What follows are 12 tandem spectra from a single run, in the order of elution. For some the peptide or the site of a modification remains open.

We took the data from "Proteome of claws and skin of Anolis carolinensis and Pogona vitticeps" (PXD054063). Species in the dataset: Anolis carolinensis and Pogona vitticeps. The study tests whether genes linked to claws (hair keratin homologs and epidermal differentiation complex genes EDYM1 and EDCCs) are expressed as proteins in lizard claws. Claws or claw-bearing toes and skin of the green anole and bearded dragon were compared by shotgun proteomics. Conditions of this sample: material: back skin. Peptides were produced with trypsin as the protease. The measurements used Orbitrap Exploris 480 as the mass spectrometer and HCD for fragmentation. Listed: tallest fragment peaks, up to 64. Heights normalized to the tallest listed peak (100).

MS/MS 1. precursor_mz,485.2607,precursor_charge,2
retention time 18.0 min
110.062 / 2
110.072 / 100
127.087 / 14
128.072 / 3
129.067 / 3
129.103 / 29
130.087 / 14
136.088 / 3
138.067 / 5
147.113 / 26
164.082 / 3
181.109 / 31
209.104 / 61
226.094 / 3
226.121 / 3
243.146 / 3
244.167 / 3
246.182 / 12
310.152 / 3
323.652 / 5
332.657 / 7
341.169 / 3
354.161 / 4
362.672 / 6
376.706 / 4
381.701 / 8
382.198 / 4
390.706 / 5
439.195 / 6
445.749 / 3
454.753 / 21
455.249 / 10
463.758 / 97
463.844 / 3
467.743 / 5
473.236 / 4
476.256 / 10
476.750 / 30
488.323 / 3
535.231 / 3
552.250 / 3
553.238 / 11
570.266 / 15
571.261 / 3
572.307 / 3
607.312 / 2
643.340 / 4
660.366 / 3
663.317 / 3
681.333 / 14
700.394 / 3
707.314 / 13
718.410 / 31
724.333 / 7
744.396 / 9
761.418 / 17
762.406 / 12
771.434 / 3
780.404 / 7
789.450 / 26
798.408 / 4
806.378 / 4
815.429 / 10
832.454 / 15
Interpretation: HATENK[Carbamyl]VK
Reliability: 90%
Precursor error: +3.0 ppm
Fragment matches: 110.072 [imm. H], 129.103 [y1-H2O], 130.087 [y1-NH3], 147.113 [y1], 181.109 [a2], 209.104 [b2], 246.182 [y2], 310.152 [b3], 354.161 [b6-NH3 2+], 362.672 [b6 2+], 439.195 [b4], 476.256 [parent-H2O 2+], 476.750 [parent-NH3 2+], 535.231 [b5-H2O], 553.238 [b5], 643.340 [y5-NH3], 660.366 [y5], 707.314 [b6-NH3], 724.333 [b6], 744.396 [y6-NH3], 761.418 [y6], 806.378 [b7-NH3], 815.429 [y7-NH3], 832.454 [y7]

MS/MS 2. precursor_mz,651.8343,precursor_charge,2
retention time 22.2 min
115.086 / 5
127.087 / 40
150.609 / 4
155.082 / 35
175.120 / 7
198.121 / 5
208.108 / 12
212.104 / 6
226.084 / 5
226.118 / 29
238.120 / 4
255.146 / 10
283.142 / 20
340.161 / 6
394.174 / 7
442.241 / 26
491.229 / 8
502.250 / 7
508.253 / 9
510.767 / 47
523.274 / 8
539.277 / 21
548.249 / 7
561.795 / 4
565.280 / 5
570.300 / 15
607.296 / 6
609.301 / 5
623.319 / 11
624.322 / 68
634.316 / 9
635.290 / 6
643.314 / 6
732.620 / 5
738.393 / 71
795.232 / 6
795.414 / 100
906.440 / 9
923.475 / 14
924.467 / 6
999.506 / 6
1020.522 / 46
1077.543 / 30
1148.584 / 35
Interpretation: GPAGPQGPS[Formyl]GAPGPK
Reliability: 80%
Fragment matches: 127.087 [a2], 155.082 [b2], 198.121 [a3], 208.108 [b3-H2O], 226.118 [b3], 255.146 [a4], 283.142 [b4], 491.229 [b6-NH3], 502.250 [y11-NH3 2+], 508.253 [b6], 510.767 [y11 2+], 539.277 [y12 2+], 548.249 [b7-NH3], 565.280 [b7], 623.319 [y14 2+], 643.314 [parent-NH3 2+], 738.393 [y8], 795.414 [y9], 906.440 [y10-NH3], 923.475 [y10], 1020.522 [y11], 1077.543 [y12], 1148.584 [y13]

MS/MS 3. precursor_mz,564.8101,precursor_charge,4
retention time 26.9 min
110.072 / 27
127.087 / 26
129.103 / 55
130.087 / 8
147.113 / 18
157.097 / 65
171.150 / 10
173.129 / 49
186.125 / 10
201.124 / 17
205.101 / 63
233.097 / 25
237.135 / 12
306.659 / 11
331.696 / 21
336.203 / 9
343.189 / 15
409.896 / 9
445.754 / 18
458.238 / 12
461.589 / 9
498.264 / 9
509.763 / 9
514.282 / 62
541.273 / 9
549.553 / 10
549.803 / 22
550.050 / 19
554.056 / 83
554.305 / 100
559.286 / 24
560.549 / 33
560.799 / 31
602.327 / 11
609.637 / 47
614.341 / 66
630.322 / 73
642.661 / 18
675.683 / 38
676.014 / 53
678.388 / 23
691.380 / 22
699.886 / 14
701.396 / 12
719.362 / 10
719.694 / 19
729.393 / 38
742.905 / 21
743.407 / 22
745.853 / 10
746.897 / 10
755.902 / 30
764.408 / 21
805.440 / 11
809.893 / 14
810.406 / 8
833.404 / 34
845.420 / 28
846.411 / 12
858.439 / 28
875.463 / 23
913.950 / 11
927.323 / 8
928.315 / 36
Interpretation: RTAETAVEK[Carbamyl]TVHVEHPRPR
Reliability: 90%
Precursor error: +10.2 ppm
Fragment matches: 110.072 [imm. H], 306.659 [b6-H2O 2+], 331.696 [y5 2+], 336.203 [internal VHV], 343.189 [y8 3+], 409.896 [y10 3+], 445.754 [y7 2+], 458.238 [b4], 514.282 [y8 2+], 541.273 [b5-H2O], 559.286 [b5], 560.549 [parent-NH3 4+], 560.799 [parent-NH3 4+ isotope], 602.327 [a6], 614.341 [y10 2+], 630.322 [b6], 691.380 [y11-NH3 2+], 699.886 [y11 2+], 701.396 [a7], 729.393 [b7], 755.902 [y12-NH3 2+], 764.408 [y12 2+], 805.440 [y13-NH3 2+], 858.439 [b8]

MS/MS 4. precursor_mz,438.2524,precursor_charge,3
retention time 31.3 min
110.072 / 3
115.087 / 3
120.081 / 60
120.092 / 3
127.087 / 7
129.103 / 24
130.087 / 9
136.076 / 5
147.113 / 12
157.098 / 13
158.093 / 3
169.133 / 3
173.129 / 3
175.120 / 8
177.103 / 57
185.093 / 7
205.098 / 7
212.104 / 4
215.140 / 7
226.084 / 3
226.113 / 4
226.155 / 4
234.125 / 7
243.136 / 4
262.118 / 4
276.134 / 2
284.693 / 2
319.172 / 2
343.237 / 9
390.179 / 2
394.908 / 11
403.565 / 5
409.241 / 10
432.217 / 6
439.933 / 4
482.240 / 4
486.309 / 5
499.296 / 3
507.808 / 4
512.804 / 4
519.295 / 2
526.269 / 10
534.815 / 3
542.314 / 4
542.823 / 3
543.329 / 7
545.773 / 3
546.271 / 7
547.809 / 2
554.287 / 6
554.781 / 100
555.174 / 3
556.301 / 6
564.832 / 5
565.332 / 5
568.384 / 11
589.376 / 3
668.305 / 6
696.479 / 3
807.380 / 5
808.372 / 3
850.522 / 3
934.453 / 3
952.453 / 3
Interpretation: SPNFQK[Carbamyl]PKPVK
Reliability: 45%
Alternative assignments: [Carbamyl]-SPNFQKPKPVK 5%
The fragments leave the site open.
Fragment matches (best match): 120.081 [imm. F], 129.103 [y1-H2O], 130.087 [y1-NH3], 147.113 [y1], 157.098 [a2], 185.093 [b2], 284.693 [y5 2+], 343.237 [y3], 390.179 [internal NFQ], 409.241 [y10 3+], 499.296 [y8-NH3 2+], 507.808 [y8 2+], 564.832 [y9 2+], 565.332 [y9 2+ isotope], 568.384 [y5], 850.522 [y7-NH3]

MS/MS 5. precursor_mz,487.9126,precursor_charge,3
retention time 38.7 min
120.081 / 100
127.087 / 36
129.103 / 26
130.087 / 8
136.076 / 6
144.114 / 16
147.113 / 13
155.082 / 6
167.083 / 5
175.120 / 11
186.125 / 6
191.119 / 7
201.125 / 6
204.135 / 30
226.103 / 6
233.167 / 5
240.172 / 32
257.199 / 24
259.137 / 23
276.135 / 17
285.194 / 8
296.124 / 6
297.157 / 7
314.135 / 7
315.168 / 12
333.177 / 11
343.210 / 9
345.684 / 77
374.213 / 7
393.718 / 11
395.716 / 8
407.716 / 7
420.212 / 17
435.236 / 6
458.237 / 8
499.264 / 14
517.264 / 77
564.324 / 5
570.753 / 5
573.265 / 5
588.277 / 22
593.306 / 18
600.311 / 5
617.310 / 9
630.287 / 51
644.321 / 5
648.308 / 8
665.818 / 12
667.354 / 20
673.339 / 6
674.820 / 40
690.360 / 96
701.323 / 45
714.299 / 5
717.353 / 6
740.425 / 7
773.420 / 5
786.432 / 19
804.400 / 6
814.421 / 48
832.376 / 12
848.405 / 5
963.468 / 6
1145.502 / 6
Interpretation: LS[Formyl]NRPAFMPSEGK
Reliability: 70%
Alternative assignments: IS[Formyl]NRPAFMPSEGK 15%
I/L variants: identical fragment masses.
Fragment matches (best match): 120.081 [imm. F], 129.103 [y1-H2O], 130.087 [y1-NH3], 147.113 [y1], 186.125 [y2-H2O], 201.125 [a2], 204.135 [y2], 259.137 [y5 2+], 296.124 [internal PSE-H2O], 314.135 [internal PSE], 315.168 [a3], 333.177 [y3], 407.716 [b7 2+], 420.212 [y4], 499.264 [b4], 517.264 [y5], 617.310 [y11 2+], 630.287 [y6-H2O], 648.308 [y6], 665.818 [y12-H2O 2+], 667.354 [b6], 674.820 [y12 2+], 786.432 [a7], 814.421 [b7], 848.405 [y8-H2O], 963.468 [y9]

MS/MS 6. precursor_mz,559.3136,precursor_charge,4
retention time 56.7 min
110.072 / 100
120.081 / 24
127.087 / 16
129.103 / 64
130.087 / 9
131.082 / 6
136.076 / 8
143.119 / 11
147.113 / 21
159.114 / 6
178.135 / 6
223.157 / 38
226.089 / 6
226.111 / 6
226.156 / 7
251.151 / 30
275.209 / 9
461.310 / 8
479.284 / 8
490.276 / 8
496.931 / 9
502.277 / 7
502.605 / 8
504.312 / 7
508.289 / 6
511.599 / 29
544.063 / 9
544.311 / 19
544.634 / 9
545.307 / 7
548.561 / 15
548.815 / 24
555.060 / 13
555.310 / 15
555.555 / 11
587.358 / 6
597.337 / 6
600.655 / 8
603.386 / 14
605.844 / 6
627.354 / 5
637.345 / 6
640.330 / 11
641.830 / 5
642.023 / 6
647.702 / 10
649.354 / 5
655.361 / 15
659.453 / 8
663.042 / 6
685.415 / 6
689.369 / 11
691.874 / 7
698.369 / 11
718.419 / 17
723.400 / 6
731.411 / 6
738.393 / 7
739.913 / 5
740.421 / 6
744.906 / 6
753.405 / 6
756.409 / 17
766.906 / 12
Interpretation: HIGISFTPKEVGEHVVSVK[Carbamyl]K
Reliability: 35%
Alternative assignments: HIGISFTPK[Carbamyl]EVGEHVVSVKK 25%
The fragments leave the site open.
Fragment matches (best match): 110.072 [imm. H], 120.081 [imm. F], 129.103 [y1-H2O], 130.087 [y1-NH3], 147.113 [y1], 223.157 [a2], 226.156 [internal PK], 251.151 [b2], 490.276 [b5-H2O], 504.312 [y4], 508.289 [b5], 511.599 [b14 3+], 544.634 [b15 3+], 555.060 [parent-NH3 4+], 555.310 [parent-NH3 4+ isotope], 555.555 [parent-NH3 4+ 2nd isotope], 603.386 [y5], 627.354 [y11 2+], 637.345 [b6-H2O], 640.330 [internal PKEVGE], 655.361 [b6], 685.415 [y6-NH3], 689.369 [b13-H2O 2+], 698.369 [b13 2+], 731.411 [y13-NH3 2+], 738.393 [b7-H2O], 739.913 [y13 2+], 740.421 [y13 2+ isotope], 756.409 [b7], 766.906 [b14 2+]

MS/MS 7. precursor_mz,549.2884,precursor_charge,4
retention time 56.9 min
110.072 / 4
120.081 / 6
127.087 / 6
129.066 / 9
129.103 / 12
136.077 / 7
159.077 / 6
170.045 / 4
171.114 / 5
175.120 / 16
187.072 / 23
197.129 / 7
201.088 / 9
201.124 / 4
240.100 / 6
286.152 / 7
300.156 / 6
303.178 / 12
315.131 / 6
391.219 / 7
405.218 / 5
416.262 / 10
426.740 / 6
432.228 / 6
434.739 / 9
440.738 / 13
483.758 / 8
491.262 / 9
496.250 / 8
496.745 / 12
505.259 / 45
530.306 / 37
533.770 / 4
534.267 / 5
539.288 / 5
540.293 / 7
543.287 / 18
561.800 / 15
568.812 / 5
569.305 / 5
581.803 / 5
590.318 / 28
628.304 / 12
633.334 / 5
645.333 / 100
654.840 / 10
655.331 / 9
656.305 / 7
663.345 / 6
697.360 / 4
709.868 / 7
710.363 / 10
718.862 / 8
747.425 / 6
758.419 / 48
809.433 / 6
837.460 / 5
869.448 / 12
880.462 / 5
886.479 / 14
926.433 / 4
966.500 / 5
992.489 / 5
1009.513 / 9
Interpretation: KK[Carbamyl]HADSVAELGEQIDNLQR
Reliability: 70%
Alternative assignments: K[Carbamyl]KHADSVAELGEQIDNLQR 10%; [Carbamyl]-KKHADSVAELGEQIDNLQR 5%
The fragments leave the site open.
Fragment matches (best match): 110.072 [imm. H], 159.077 [internal AD-CO], 171.114 [internal VA], 175.120 [y1], 187.072 [internal AD], 201.088 [internal AE], 286.152 [y2-NH3], 300.156 [internal VAE], 303.178 [y2], 315.131 [internal GEQ], 405.218 [b7 2+], 416.262 [y3], 432.228 [b8-NH3 2+], 434.739 [y7-H2O 2+], 440.738 [b8 2+], 496.250 [b9-H2O 2+], 496.745 [b9-NH3 2+], 505.259 [b9 2+], 530.306 [y4], 561.800 [b10 2+], 581.803 [b11-NH3 2+], 590.318 [b11 2+], 628.304 [y5-NH3], 645.333 [y5], 654.840 [b12 2+], 709.868 [b13-H2O 2+], 710.363 [b6], 718.862 [b13 2+], 758.419 [y6], 809.433 [b7], 869.448 [y7-NH3], 880.462 [b8], 886.479 [y7], 992.489 [b9-NH3], 1009.513 [b9]

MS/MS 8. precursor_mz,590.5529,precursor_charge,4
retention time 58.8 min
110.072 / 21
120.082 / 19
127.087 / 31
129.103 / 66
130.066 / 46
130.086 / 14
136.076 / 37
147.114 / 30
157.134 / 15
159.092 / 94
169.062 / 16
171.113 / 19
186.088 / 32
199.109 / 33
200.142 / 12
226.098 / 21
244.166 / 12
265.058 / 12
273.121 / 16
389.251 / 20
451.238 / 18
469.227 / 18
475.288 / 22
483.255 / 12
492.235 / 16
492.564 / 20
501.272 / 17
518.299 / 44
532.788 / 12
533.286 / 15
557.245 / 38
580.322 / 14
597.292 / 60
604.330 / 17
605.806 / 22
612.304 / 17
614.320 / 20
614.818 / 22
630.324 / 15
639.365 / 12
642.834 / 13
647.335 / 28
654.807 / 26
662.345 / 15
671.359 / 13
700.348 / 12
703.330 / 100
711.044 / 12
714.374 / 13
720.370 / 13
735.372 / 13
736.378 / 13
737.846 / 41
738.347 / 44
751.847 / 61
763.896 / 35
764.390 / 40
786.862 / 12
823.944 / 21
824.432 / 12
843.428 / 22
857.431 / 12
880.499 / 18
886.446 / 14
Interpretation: ANSANISHRLYIEGWEEAK[Carbamyl]K
Reliability: 90%
Precursor error: +4.6 ppm
Fragment matches: 110.072 [imm. H], 129.103 [y1-H2O], 130.086 [y1-NH3], 136.076 [imm. Y], 147.114 [y1], 159.092 [imm. W], 169.062 [b2-NH3], 186.088 [b2], 273.121 [b3], 389.251 [y3], 501.272 [y4-NH3], 518.299 [y4], 532.788 [b10 2+], 533.286 [b10 2+ isotope], 605.806 [b11-NH3 2+], 614.320 [b11 2+], 614.818 [b11 2+ isotope], 630.324 [y5-NH3], 647.335 [y5], 662.345 [b12-NH3 2+], 735.372 [b13 2+], 763.896 [b14 2+], 886.446 [y14-NH3 2+]

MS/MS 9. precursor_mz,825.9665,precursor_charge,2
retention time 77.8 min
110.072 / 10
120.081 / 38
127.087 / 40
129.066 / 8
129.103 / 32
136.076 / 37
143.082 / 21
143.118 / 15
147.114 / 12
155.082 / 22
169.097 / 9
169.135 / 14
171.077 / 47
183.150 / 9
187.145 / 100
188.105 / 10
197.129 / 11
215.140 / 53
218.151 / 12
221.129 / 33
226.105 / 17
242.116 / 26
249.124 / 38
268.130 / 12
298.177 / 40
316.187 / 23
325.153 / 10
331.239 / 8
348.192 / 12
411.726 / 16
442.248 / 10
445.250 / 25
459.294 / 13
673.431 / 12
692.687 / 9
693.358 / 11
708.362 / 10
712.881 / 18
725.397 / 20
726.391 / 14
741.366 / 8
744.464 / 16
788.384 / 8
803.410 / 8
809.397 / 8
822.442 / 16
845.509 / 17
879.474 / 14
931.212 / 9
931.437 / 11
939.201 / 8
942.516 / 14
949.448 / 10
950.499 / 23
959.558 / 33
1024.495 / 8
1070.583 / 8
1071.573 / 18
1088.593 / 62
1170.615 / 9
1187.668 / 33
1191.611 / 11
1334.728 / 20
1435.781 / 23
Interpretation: TITFVENTATLQLAK selected as M+1
Reliability: 99%
Fragment matches: 120.081 [imm. F], 129.103 [y1-H2O], 147.114 [y1], 187.145 [a2], 197.129 [b2-H2O], 215.140 [b2], 218.151 [y2], 221.129 [internal TF-CO], 249.124 [internal TF], 298.177 [b3-H2O], 316.187 [b3], 331.239 [y3], 348.192 [internal TFV], 445.250 [b4-H2O], 459.294 [y4], 673.431 [y6], 744.464 [y7], 788.384 [b7-NH3], 845.509 [y8], 942.516 [y9-NH3], 959.558 [y9], 1070.583 [y10-H2O], 1071.573 [y10-NH3], 1088.593 [y10], 1170.615 [y11-NH3], 1187.668 [y11], 1191.611 [b11], 1334.728 [y12], 1435.781 [y13]

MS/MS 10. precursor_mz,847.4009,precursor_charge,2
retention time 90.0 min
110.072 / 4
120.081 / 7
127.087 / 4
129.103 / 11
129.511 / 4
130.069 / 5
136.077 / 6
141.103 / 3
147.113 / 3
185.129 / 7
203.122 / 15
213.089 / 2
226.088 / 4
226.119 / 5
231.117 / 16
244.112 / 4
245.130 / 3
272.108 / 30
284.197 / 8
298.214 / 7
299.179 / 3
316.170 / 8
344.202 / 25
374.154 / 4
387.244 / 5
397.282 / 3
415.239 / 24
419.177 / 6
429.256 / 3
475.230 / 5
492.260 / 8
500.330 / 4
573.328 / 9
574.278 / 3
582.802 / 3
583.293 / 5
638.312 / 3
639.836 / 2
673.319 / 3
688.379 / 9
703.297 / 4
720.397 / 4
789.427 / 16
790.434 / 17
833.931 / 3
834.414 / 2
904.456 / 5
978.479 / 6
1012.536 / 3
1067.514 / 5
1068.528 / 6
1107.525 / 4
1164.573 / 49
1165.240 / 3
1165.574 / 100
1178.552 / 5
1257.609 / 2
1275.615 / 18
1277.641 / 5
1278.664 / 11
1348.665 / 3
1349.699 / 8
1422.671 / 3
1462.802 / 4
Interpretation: [Delta:H(2)C(2)]-MNFPAEEEFPDLTK
Reliability: 85%
Precursor error: +9.9 ppm
Fragment matches: 120.081 [imm. F], 129.103 [y1-H2O], 130.069 [a1], 147.113 [y1], 244.112 [a2], 272.108 [b2], 419.177 [b3], 573.328 [y5], 638.312 [y11 2+], 720.397 [y6], 978.479 [y8], 1107.525 [y9], 1178.552 [y10], 1257.609 [y11-H2O], 1275.615 [y11], 1422.671 [y12]

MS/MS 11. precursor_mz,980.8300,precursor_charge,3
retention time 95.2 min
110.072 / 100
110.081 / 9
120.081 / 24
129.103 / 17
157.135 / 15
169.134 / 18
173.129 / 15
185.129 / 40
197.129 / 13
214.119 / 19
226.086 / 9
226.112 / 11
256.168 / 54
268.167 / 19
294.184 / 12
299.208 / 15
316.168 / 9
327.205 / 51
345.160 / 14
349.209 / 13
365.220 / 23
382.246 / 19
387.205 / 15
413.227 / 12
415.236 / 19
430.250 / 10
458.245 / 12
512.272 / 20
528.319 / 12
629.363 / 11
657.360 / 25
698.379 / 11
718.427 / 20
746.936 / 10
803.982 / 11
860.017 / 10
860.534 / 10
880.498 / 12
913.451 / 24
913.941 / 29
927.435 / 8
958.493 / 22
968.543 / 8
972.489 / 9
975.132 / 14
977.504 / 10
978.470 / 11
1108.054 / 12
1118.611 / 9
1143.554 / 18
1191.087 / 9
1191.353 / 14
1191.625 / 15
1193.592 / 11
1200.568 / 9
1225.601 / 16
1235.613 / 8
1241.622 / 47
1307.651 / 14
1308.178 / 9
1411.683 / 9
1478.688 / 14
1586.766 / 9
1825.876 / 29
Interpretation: LAAAMPVAFLEPHINEYNPYSVYTTK selected as M+1
Reliability: 99%
Fragment matches: 110.072 [imm. H], 120.081 [imm. F], 129.103 [y1-H2O], 157.135 [a2], 169.134 [internal PV-CO], 185.129 [b2], 197.129 [internal PV], 214.119 [internal AAA], 256.168 [b3], 268.167 [internal PVA], 299.208 [a4], 327.205 [b4], 345.160 [internal AAAM], 349.209 [y3], 415.236 [internal PVAF], 430.250 [a5], 458.245 [b5], 512.272 [y4], 528.319 [internal PVAFL], 657.360 [internal PVAFLE], 698.379 [y6], 913.451 [y15 2+], 958.493 [y8], 1108.054 [y18 2+], 1143.554 [y19 2+], 1235.613 [y10], 1241.622 [y21 2+], 1478.688 [y12], 1825.876 [y15]

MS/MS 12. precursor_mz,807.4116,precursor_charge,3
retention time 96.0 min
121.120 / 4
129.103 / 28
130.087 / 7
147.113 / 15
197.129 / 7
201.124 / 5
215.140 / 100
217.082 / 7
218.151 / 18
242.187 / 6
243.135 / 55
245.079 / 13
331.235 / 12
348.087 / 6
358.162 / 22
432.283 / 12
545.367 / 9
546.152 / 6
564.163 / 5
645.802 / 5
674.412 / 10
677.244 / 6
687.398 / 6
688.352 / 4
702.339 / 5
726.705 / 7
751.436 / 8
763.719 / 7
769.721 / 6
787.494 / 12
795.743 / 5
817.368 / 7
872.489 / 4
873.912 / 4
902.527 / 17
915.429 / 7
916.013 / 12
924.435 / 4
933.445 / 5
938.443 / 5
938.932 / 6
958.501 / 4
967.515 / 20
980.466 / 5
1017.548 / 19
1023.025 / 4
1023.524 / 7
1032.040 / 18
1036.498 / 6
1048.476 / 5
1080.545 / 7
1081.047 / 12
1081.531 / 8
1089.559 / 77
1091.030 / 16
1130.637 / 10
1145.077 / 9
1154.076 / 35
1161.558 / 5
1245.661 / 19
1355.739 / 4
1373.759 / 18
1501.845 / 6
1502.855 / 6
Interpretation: LEDECSELKKDIDDLELTLAK
Reliability: 50%
Alternative assignments: LEDECSELKKDIDDLEITLAK 50%
I/L variants: identical fragment masses.
Fragment matches (best match): 129.103 [y1-H2O], 130.087 [y1-NH3], 147.113 [y1], 201.124 [y2-NH3], 215.140 [a2], 217.082 [internal SE], 218.151 [y2], 242.187 [internal LK], 243.135 [b2], 245.079 [internal ED], 331.235 [y3], 348.087 [internal DEC], 358.162 [b3], 432.283 [y4], 545.367 [y5], 645.802 [b11 2+], 674.412 [y6], 677.244 [b6], 702.339 [b12 2+], 726.705 [y19 3+], 751.436 [y13 2+], 769.721 [y20 3+], 787.494 [y7], 817.368 [b14 2+], 872.489 [y15 2+], 873.912 [b15 2+], 902.527 [y8], 916.013 [y16 2+], 938.443 [b16 2+], 958.501 [y17-H2O 2+], 967.515 [y17 2+], 1017.548 [y9], 1023.025 [y18-H2O 2+], 1023.524 [y18-NH3 2+], 1032.040 [y18 2+], 1036.498 [b18-H2O 2+], 1080.545 [y19-H2O 2+], 1081.047 [y19-NH3 2+], 1089.559 [y19 2+], 1130.637 [y10], 1145.077 [y20-H2O 2+], 1154.076 [y20 2+], 1245.661 [y11], 1355.739 [y12-H2O], 1373.759 [y12], 1501.845 [y13], 1502.855 [y13 isotope]